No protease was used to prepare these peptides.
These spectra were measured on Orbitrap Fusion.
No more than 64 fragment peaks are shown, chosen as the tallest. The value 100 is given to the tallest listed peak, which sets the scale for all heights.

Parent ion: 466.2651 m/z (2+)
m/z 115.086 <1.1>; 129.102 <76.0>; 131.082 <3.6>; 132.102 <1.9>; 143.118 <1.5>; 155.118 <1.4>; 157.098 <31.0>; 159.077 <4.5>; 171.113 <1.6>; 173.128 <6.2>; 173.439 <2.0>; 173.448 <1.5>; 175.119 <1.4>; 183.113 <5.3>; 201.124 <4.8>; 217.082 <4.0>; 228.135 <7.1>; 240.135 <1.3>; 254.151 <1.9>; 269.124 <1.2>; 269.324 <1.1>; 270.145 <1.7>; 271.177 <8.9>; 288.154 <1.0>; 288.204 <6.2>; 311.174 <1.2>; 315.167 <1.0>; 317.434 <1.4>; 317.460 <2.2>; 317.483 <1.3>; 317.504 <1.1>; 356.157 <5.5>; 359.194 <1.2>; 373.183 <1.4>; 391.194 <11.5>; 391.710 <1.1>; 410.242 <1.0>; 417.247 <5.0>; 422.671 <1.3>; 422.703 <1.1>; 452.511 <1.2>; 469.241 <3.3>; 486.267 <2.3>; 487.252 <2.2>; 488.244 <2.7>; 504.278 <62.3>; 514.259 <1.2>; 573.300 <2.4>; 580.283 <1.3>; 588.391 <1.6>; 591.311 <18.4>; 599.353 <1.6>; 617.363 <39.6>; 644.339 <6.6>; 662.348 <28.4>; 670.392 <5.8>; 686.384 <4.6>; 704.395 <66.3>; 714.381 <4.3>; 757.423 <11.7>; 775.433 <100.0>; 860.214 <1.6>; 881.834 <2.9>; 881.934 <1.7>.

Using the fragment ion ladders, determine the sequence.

The precursor's neutral mass is 930.516 Da, given m/z 466.2651 and charge 2+.

y ions: C-terminus first, starting mass water plus a proton (19.018):
y1 132.102: +113.084 = L/I
y2 288.204: +156.102 = R
y3 417.247: +129.043 = E
y4 504.278: +87.031 = S
y5 617.363: +113.085 = L/I
y6 704.395: +87.032 = S
y7 775.433: +71.038 = A
Last y ion to whole peptide (MH+): 156.09 = possibly R, or G + V

b ions in order from the N-terminus, measured from a proton (1.007):
b? 157.098: +156.091 = possibly R, or G + V
b? 228.135: +71.037 = A
b? 315.167: +87.032 = S

These singly charged ions give only part of the sequence: <156.091>ASLSERL. Mass does not tell L from I, so L stands for either.

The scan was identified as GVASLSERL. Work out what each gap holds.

GV weighs 156.090, for the gap of 156.091.
The whole peptide comes to 930.513 Da, against 930.516 measured.

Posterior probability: 99%
Assigned peaks:
a2: 129.10
internal AS-CO: 131.08
y1: 132.10
internal VA-CO: 143.12
b2: 157.10
internal AS: 159.08
internal VA: 171.11
internal SL-CO: 173.13
internal SL-H2O: 183.11
internal SL: 201.12
internal SE: 217.08
b3: 228.14
internal SLS-H2O: 270.15
y2-NH3: 271.18
internal SLS: 288.15
y2: 288.20
b4: 315.17
internal ASLS: 359.19
internal SER: 373.18
b8-H2O++: 391.71
b5-H2O: 410.24
y3: 417.25
y4-H2O: 486.27
y4-NH3: 487.25
y4: 504.28
y5-H2O: 599.35
y5: 617.36
y6-H2O: 686.38
y6: 704.40
y7-H2O: 757.42
y7: 775.43